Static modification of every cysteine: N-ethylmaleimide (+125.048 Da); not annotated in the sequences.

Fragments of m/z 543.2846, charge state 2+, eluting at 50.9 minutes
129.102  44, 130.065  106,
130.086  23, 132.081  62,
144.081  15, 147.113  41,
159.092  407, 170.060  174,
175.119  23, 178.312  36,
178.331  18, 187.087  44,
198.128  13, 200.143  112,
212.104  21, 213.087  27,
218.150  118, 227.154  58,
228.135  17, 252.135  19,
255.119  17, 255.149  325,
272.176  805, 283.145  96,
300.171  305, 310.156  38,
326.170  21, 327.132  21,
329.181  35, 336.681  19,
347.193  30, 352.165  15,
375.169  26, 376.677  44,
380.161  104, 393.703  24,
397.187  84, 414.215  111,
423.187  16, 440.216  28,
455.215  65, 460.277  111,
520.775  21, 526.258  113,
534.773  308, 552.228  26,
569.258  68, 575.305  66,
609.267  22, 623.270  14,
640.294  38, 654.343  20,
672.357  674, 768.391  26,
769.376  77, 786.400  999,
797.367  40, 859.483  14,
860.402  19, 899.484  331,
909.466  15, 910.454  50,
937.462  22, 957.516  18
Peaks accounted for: y1+ +K (147.11) | y2+ +A (218.15) | y3+ +E (347.19) | y4+ +L (460.28) | y5+ +D (575.31) | y6+ +P (672.36) | y6++ (336.68) | y7+ +N (786.40) | y7++ (393.70) | y8+ +L (899.48) | b2+ +WL (300.17) | b3+ +N (414.22) | y1-H2O+ (129.10) | y1-NH3+ (130.09) | y3-H2O+ (329.18) | y6-H2O+ (654.34) | y7-H2O+ (768.39) | y7-NH3+ (769.38) | b3-NH3+ (397.19) | b5-NH3+ (609.27) | a2+ (272.18) | parent-NH3++ (534.77) | int NP (212.10) | int PD (213.09) | int LN (228.14) | int PDL (326.17) | int NPD (327.13) | int LNPD (440.22) | int PDLE (455.22) | immonium W (159.09)
Peptide matches:
* WLNPDLEAK, almost certain, 99%
Modified residues: none | Residues whose order the peaks leave open: none

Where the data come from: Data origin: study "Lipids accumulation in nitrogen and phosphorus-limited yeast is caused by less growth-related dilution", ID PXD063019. Species in the dataset: Yarrowia lipolytica and Rhodotorula toruloides. Recorded for this sample: strain: IFO0880; material: cells; method: label-free data-dependent acquisition, Orbitrap Fusion Lumos. For digestion, trypsin was used. Fragmentation: HCD.